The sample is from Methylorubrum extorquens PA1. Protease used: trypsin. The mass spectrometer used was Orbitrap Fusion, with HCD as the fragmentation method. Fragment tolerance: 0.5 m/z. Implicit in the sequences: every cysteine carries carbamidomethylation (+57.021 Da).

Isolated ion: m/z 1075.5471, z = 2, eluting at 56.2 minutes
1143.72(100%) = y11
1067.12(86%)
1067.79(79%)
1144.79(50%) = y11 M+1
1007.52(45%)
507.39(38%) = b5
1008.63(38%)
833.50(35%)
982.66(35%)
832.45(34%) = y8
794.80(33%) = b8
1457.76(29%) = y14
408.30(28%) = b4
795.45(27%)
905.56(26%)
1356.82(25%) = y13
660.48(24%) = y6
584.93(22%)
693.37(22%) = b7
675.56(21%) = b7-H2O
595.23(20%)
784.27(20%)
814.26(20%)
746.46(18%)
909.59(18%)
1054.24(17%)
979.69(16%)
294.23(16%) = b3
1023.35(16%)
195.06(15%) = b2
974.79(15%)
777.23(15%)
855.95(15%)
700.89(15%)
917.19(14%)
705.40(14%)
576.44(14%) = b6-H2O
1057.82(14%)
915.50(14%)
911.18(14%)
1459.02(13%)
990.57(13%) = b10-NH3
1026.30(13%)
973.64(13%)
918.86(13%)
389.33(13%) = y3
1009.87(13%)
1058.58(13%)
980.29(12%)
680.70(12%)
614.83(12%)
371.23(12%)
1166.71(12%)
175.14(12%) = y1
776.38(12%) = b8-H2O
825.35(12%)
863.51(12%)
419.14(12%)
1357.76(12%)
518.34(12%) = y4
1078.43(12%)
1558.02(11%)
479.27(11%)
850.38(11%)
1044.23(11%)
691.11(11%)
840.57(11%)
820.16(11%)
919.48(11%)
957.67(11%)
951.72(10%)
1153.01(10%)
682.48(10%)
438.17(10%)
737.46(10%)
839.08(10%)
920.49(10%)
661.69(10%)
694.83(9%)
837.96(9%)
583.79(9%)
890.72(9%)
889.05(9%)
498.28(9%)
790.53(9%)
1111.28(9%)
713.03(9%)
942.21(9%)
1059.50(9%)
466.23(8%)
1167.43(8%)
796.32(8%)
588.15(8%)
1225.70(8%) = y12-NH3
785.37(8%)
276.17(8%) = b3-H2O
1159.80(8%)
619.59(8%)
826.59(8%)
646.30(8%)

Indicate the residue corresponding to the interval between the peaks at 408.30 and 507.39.
The two peaks differ by 99.09; this matches valine (V), residue mass 99.07.

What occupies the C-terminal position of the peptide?
R, that is, arginine.

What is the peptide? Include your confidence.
{"HGVNVSVTNVPVDGDAAETLR": "99%"}